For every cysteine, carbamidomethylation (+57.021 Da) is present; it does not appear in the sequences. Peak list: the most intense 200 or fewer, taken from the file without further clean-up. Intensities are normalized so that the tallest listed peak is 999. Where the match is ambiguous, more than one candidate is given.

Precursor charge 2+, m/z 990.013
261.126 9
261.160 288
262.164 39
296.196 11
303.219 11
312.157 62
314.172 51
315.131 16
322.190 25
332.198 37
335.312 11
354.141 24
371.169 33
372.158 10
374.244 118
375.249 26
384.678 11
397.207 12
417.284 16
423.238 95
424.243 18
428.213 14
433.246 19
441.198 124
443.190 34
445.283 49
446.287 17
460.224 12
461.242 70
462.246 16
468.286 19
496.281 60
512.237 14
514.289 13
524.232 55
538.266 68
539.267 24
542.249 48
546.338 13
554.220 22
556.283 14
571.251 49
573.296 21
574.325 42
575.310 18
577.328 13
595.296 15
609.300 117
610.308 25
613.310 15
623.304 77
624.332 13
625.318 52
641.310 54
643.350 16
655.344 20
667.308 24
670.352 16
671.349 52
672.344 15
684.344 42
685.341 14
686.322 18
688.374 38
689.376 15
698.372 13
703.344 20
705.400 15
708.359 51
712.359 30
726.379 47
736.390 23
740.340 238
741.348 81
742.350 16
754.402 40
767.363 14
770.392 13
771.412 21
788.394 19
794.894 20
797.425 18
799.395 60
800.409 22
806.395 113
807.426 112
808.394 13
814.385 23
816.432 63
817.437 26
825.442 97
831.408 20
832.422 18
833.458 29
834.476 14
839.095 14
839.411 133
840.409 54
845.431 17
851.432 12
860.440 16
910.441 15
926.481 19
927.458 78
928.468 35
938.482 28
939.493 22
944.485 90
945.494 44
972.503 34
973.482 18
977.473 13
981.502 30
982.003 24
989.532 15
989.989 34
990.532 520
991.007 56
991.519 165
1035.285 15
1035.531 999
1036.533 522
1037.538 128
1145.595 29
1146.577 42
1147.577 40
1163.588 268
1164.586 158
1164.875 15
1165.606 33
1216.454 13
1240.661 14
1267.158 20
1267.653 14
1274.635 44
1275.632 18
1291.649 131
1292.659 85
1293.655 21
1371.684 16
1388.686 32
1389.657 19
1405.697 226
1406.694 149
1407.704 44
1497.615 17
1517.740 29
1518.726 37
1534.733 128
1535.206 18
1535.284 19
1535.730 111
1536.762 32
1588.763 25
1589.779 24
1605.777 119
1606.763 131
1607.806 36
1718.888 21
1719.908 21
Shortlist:
  LFIAENQQPVVMADTFR: high, 90%
Formula: C89H139N23O26S; Calculated mass: 1977.9982 Da; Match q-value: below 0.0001; Protein: DUF2169 domain-containing protein (MXAN_2096, Q1DAJ9); Position in protein: 41-57; Species: Myxococcus xanthus; Neutral mass: 1978.011 Da; Residues the ladder does not order: L1-F2, F16-R17
Peak labels:
* 1035.531 = y9
* 1036.533 = y9 M+1
* 261.160 = b2
* 1163.588 = y10
* 740.340 = y6
* 1405.697 = y12
* 1164.586 = y10 M+1
* 1406.694 = y12 M+1
* 839.411 = y7
* 1291.649 = y11
* 1534.733 = y13
* 1037.538 = y9 M+2
* 1605.777 = y14
* 374.244 = b3
* 609.300 = y5
* 1535.730 = y13 M+1
* 423.238 = y3
* 944.485 = b8
* 1292.659 = y11 M+1
* 741.348 = y6 M+1
* 927.458 = b8-NH3
* 461.242 = internal FIAE
* 538.266 = y4
* 816.432 = b7
* 799.395 = b7-NH3
* 840.409 = y7 M+1
* 671.349 = b6-NH3
* 314.172 = internal IAE
* 445.283 = b4
* 1407.704 = y12 M+2
* 1274.635 = y11-NH3
* 945.494 = b8 M+1
* 1146.577 = y10-NH3
* 574.325 = b5
* 1147.577 = y10-NH3 M+1
* 262.164 = b2 M+1
* 688.374 = b6
* 332.198 = internal FIA
* 928.468 = b8-NH3 M+1
* 443.190 = internal AENQ
* 371.169 = internal NQQ
* 1388.686 = y12-NH3
* 981.502 = precursor-NH3++
* 1145.595 = y10-H2O
* 938.482 = y8
* 817.437 = b7 M+1
* 375.249 = b3 M+1
* 322.190 = y2
* 1588.763 = y14-NH3
* 610.308 = y5 M+1
* 1589.779 = y14-NH3 M+1
* 539.267 = y4 M+1
* 982.003 = precursor-NH3++ M+1
* 939.493 = y8 M+1
* 1293.655 = y11 M+2
* 573.296 = y10-H2O++
* 703.344 = y12++
* 926.481 = b8-H2O
* 424.243 = y3 M+1
* 1275.632 = y11-NH3 M+1
* 446.287 = b4 M+1
* 417.284 = a4
* 670.352 = b6-H2O
* 315.131 = internal AEN
* 742.350 = y6 M+2
* 462.246 = internal FIAE M+1
* 689.376 = b6 M+1
* 428.213 = internal IAEN
* 296.196 = internal PVV

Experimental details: Sample organism: Myxococcus xanthus DK 1622. Proteolysis: trypsin. The mass spectrometer used was Orbitrap Exploris 480, with HCD as the fragmentation method.